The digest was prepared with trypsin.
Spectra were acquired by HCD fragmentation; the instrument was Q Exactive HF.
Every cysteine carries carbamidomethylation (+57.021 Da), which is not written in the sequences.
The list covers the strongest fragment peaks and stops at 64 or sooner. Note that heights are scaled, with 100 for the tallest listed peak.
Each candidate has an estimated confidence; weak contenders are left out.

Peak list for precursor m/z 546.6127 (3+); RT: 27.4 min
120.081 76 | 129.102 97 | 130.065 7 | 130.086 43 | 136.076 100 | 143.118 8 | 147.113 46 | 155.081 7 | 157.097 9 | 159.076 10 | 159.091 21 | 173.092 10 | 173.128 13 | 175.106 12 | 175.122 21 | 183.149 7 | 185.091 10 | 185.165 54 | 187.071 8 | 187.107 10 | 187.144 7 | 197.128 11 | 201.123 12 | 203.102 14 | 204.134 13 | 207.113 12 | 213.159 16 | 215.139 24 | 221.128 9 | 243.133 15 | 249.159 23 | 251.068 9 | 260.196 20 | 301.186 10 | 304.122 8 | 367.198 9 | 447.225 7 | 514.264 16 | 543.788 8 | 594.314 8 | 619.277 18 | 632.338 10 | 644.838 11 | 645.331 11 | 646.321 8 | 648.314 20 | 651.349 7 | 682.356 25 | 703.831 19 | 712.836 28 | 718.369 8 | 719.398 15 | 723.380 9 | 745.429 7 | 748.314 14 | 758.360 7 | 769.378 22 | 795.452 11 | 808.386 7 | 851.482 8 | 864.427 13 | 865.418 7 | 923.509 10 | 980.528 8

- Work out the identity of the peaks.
  175.12 = y1 +R, 682.36 = y5, 795.45 = y6 +L, 923.51 = y7 +Q, 543.79 = y8(2+) +Y, 594.31 = y9(2+) +T, 644.84 = y10(2+) +T, 718.37 = y11(2+) +F, 203.10 = b2 +TT, 185.09 = b2-H2O, 175.11 = a2, 120.08 = Imm-F, 136.08 = Imm-Y

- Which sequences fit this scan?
  TTFTTYQLHQLER (prob. 98%)

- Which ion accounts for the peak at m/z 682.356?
  mz=682.356; ion=y5; description=the last 5 residues (HQLER), charge 1+

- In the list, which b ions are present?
  b2.

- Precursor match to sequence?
  -2.8 ppm, based on a calculated m/z of 546.6142.